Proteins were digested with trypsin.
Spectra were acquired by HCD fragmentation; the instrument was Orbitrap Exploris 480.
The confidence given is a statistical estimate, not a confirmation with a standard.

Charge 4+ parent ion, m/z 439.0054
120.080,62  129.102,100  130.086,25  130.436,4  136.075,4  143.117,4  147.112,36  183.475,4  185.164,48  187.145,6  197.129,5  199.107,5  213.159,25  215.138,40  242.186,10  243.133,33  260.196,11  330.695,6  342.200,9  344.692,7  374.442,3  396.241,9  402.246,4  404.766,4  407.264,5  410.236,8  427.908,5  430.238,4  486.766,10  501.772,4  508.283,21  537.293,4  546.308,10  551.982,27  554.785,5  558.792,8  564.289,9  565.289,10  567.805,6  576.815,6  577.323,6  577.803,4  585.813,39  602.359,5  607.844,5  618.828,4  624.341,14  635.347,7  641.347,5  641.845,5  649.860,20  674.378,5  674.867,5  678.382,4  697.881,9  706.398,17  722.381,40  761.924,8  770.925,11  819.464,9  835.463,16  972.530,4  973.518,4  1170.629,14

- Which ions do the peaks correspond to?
  immonium F at 120.080, y1-H2O at 129.102, y1-NH3 at 130.086, y1 at 147.112, a2 at 185.164, int. PT at 199.107, b2 at 213.159, int. LE-CO at 215.138, y2-H2O at 242.186, int. LE at 243.133, y2 at 260.196, b3 at 342.200, y3 at 407.264, y8++ at 486.766, y9++ at 537.293, y14+++ at 551.982, y10-H2O++ at 576.815, y10++ at 585.813, b11-H2O++ at 607.844, y5 at 635.347, y11-NH3++ at 641.347, y11-NH3++ M+1 at 641.845, y11++ at 649.860, y12-NH3++ at 697.881, y12++ at 706.398, y6 at 722.381, y13-H2O++ at 761.924, y13++ at 770.925, y7 at 835.463, y8 at 972.530, y10 at 1170.629

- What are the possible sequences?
  VLEIKPTHLSNNFLK
Estimated confidence: 99%
Other candidates: nothing close

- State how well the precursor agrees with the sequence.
  Referenced to the computed m/z of 439.0056, the error is -0.5 ppm.

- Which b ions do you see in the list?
  b2 and b3.